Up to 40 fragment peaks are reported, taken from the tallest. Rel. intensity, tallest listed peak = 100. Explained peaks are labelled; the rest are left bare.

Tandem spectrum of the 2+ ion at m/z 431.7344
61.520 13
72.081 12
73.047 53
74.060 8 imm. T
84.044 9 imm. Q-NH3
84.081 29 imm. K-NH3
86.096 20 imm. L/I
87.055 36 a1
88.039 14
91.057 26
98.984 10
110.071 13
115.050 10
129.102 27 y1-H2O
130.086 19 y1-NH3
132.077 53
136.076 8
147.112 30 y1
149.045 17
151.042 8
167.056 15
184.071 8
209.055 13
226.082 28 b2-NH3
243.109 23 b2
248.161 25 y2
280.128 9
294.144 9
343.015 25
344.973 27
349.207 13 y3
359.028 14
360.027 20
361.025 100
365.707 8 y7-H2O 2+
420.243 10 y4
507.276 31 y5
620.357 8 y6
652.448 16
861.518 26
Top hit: NQLSATTK (99%)
Formula: C35H63N11O14; Precursor error: -1.6 ppm; Protein: Centrosomal protein of 55 kDa (Cep55, Q8BT07); Position in protein: 130-137; Observed mass: 861.454 Da

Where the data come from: Source species: Mus musculus. Digestion protease: trypsin. Mass spectrometer: Q Exactive HF. Charge deconvolution was applied to those fragments whose charge was readable.